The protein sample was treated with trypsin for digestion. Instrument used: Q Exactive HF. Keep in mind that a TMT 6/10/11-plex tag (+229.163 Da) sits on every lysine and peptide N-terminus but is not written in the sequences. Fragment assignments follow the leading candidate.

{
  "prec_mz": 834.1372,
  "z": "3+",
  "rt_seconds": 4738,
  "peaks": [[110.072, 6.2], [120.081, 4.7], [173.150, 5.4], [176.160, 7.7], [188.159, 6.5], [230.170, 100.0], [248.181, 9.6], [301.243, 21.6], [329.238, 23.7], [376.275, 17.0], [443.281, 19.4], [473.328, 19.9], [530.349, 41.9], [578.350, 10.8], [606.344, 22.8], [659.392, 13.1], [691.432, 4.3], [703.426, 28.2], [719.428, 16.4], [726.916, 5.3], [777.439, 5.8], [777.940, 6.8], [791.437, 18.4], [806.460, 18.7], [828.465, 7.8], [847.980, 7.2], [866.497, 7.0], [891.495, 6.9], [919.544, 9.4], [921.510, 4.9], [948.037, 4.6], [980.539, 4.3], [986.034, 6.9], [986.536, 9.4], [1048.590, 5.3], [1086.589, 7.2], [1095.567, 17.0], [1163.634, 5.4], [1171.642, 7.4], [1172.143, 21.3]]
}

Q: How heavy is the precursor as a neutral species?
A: 2499.390 Da, the result of (m/z minus 1.00728) times 3.

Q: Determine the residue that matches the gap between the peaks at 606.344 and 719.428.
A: The residue matching the gap of 113.084 is leucine or isoleucine (L/I), residue mass 113.084.

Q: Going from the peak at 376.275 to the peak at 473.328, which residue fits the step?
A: The gap comes to 97.053. The residue that fits is proline (P), residue mass 97.053.

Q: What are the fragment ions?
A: y1 +K (376.275), y2 +P (473.328), y3 +G (530.349), y4 +E (659.392), y5 +F (806.460), y6 +I (919.544), y7 +E (1048.590), y8(2+) +K (703.426), y11(2+) +FND (891.495), y12(2+) +I (948.037), y14(2+) +NY (1086.589), b1 +V (329.238), b2 +N (443.281), b3 +Y (606.344), b4 +I (719.428), b5 +F (866.497), b6 +N (980.539), b7 +D (1095.567), b8(2+) +K (726.916), b9(2+) +E (791.437), b10(2+) +I (847.980), b11(2+) +F (921.510), b12(2+) +E (986.034), a1 (301.243), a3 (578.350), a4 (691.432), precursor-17(3+) (828.465), imm. F (120.081), cleaved tag (230.170), b12(2+) iso1 (986.536)

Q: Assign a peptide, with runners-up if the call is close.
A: VNYIFNDKEIFEGPK
Conf.: high, 99%